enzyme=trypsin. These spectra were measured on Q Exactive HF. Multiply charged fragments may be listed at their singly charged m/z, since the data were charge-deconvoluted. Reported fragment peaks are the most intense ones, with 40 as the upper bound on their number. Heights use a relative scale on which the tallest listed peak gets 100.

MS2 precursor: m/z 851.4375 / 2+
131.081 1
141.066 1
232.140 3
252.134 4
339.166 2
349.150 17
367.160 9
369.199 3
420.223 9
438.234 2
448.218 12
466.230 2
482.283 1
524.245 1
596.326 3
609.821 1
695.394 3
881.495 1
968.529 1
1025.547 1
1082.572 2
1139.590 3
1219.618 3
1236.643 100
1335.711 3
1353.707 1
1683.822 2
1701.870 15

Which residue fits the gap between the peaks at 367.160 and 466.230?
Gap of 99.070 observed, consistent with residue mass 99.068 for valine (V).

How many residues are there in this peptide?
Residue count: 18.

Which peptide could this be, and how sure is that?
{"(pyro)-QPASVPGGGSSVVNLHGR": 0.99}

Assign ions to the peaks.
232.140  y2
369.199  y3
482.283  y4
596.326  y5
695.394  y6
881.495  y8
968.529  y9
1025.547  y10
1082.572  y11
1139.590  y12
1236.643  y13
1335.711  y14
367.160  b4
466.230  b5
1219.618  y13-NH3
609.821  y13-H2O++
349.150  b4-H2O
448.218  b5-H2O
252.134  a3
339.166  a4
438.234  a5
1701.870  precursor

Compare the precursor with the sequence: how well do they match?
Against the calculated m/z of 851.4370, the error is +0.6 ppm.

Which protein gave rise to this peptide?
AT-hook motif nuclear-localized protein 22 (AHL22, O22130), residues 160 to 177; number of other genes with the same peptide: 2.